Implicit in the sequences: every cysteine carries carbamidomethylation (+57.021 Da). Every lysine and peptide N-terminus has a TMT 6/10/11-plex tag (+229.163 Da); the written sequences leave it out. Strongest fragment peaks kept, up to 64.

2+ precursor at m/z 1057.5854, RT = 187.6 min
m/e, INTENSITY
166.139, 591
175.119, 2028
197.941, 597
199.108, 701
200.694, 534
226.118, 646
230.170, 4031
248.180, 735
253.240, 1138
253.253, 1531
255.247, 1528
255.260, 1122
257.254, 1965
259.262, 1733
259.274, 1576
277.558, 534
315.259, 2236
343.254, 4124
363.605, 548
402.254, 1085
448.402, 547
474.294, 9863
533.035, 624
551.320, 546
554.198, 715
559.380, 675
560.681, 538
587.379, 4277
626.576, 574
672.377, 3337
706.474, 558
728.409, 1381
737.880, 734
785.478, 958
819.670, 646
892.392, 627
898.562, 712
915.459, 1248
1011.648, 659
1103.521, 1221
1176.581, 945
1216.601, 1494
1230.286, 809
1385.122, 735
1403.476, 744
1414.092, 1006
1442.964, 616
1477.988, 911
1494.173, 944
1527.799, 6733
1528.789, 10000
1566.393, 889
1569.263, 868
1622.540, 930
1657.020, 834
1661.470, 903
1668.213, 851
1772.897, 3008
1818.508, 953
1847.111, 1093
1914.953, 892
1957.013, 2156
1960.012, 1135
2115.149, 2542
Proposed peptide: LMLPTILGMAGDNVANVR (almost certain)
Modifications: only the fixed ones
Elemental formula: C89[13C]4H161N24[15N]O26S2
Precursor mass error: -1.3 ppm
Bonds covered: 9 of 17
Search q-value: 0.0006
Organism: Mytilus galloprovincialis
Precursor neutral mass: 2113.156 Da
Fragment matches: y1+ at 175.119, intact tag at 230.170, a1+ at 315.259, b1+ at 343.254, b2+ at 474.294, a3+ at 559.380, b3+ at 587.379, y6+ at 672.377, b5+ at 785.478, b6+ at 898.562, y9+ at 915.459, b7+ at 1011.648, y11+ at 1103.521, y12+ at 1216.601, y15+ at 1527.799, y15+ 13C at 1528.789

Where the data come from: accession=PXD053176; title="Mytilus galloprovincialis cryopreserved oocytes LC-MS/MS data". This sample is of Mytilus galloprovincialis origin. Experimental condition: material: oocytes; multiplexed conditions: seawater control, DMSO 1.5 M, ethylene glycol 1.5 M, each cryoprotectant with flash freezing or monitored slow freezing; fraction: 8. Proteolytic enzyme: trypsin. Acquisition instrument: LTQ Orbitrap Elite.